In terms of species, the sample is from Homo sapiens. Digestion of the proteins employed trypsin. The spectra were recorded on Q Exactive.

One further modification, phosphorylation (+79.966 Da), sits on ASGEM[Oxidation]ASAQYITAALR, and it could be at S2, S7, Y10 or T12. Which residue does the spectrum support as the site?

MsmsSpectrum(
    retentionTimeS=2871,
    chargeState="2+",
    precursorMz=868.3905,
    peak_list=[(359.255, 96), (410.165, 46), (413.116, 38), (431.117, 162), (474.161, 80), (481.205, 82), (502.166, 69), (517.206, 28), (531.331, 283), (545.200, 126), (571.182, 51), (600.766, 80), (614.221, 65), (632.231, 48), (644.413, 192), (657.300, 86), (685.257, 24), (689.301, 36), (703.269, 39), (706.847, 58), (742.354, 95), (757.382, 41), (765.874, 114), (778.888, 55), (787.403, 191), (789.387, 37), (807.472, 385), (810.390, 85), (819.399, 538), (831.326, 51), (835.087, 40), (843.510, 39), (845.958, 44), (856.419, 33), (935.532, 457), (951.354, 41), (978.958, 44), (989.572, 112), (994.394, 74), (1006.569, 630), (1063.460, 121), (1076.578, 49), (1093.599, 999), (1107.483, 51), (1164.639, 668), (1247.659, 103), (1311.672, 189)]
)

Site: S2. Peptide: AS[Phospho]GEM[Oxidation]ASAQYITAALR. The fragment evidence, y10 at 1093.599, y11 at 1164.639 and y12 at 1311.672, agrees with S2 but not with S7. Take y9 at 1006.569, y10 at 1093.599 and y11 at 1164.639: this evidence fits S2 and not Y10. Placement on S2 fits y9 at 1006.569, y10 at 1093.599 and y11 at 1164.639; placement on T12 does not.

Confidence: secure, 99%
Fragment annotation: b5-H3PO4 = 474.161 | y5 = 531.331 | b6-H3PO4 = 545.200 | b7-H3PO4 = 632.231 | y6 = 644.413 | b8-H3PO4 = 703.269 | y7 = 807.472 | precursor-H3PO4^2 = 819.399 | b9-H3PO4 = 831.326 | y8 = 935.532 | b10-H3PO4 = 994.394 | y9 = 1006.569 | y10-NH3 = 1076.578 | y10 = 1093.599 | b11-H3PO4 = 1107.483 | y11 = 1164.639 | y12 = 1311.672